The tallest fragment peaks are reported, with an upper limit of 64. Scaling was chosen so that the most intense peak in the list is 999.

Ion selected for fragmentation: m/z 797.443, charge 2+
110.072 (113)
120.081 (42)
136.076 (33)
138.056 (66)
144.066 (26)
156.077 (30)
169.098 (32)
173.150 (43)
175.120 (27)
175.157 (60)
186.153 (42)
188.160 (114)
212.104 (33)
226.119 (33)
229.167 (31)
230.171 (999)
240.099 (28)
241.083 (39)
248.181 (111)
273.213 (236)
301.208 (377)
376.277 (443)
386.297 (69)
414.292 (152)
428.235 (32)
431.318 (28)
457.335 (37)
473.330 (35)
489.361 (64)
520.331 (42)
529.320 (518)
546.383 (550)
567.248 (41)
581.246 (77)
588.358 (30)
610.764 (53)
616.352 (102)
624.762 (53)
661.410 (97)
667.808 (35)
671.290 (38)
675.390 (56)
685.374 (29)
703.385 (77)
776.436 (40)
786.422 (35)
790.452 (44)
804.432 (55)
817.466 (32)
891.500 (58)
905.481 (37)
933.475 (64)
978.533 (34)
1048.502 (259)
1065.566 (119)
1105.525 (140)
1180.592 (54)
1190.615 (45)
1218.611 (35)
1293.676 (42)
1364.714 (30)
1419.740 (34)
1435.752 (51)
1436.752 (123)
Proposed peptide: (tmt)-ALN(deam)SSTEDGIK(tmt) [very high]
Bonds covered: 10 of 10 | Source protein: Type-1 angiotensin II receptor A (Agtr1a, P29754) | Position in protein: 2-12 | Organism: Mus musculus | Neutral mass: 1592.871 Da | Order not fixed by the main ion series: none
Fragment annotation:
* 230.171 = intact tag
* 546.383 = y3+
* 529.320 = b3+
* 376.277 = y1+
* 301.208 = b1+
* 1048.502 = b8+
* 273.213 = a1+
* 414.292 = b2+
* 1105.525 = b9+
* 1065.566 = y8+
* 616.352 = b4+
* 661.410 = y4+
* 703.385 = b5+
* 386.297 = a2+
* 489.361 = y2+
* 933.475 = b7+
* 891.500 = y6+
* 675.390 = a5+
* 804.432 = b6+
* 1180.592 = y9+
* 1190.615 = a10+
* 790.452 = y5+
* 1293.676 = y10+
* 776.436 = a6+
* 905.481 = a7+
* 1218.611 = b10+
* 786.422 = b6-H2O+
* 978.533 = y7+
* 588.358 = a4+
* 685.374 = b5-H2O+

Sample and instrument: Organism of origin: Mus musculus. Recorded for this sample: strain: C57BL/6J; material: pancreatic islets.